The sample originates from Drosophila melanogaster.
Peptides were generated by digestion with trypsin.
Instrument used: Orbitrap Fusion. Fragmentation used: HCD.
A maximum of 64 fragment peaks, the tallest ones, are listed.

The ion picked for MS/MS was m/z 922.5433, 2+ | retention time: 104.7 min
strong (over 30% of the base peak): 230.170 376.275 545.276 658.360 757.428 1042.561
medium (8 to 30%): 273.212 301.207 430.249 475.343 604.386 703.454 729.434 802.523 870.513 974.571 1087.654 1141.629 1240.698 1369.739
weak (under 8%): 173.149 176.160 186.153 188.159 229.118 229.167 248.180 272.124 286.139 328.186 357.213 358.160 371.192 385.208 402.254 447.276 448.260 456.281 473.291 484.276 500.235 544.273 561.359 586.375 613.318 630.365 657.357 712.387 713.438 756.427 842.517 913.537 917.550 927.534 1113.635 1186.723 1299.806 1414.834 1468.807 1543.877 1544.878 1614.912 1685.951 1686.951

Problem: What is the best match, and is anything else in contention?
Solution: [TMT6plex]-AEDLVLGDVVEVK[TMT6plex]
Match probability: 99%
Other possibilities: none

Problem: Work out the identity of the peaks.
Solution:
376.275: y1
475.343: y2
604.386: y3
703.454: y4
802.523: y5
917.550: y6
974.571: y7
1087.654: y8
1186.723: y9
1299.806: y10
1414.834: y11
1543.877: y12
301.207: b1
430.249: b2
545.276: b3
658.360: b4
757.428: b5
870.513: b6
927.534: b7
1042.561: b8
1141.629: b9
1240.698: b10
1369.739: b11
1468.807: b12
586.375: y3-H2O
273.212: a1
402.254: a2
630.365: a4
729.434: a5
842.517: a6
1113.635: a9
913.537: precursor-H2O²⁺
229.118: internal DL
272.124: internal GDV
286.139: internal LGD
328.186: internal DLV
358.160: internal EDL
371.192: internal GDVV
385.208: internal VLGD
230.170: whole tag
1544.878: y12 iso1

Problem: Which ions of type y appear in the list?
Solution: y1, y2, y3, y4, y5, y6, y7, y8, y9, y10, y11 and y12.

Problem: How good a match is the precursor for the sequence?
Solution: Computed m/z 922.5427, giving +0.7 ppm error.

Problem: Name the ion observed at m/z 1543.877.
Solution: Assignment for m/z 1543.877: y12, i.e. the last 12 residues (EDLVLGDVVEVK), charge 1+.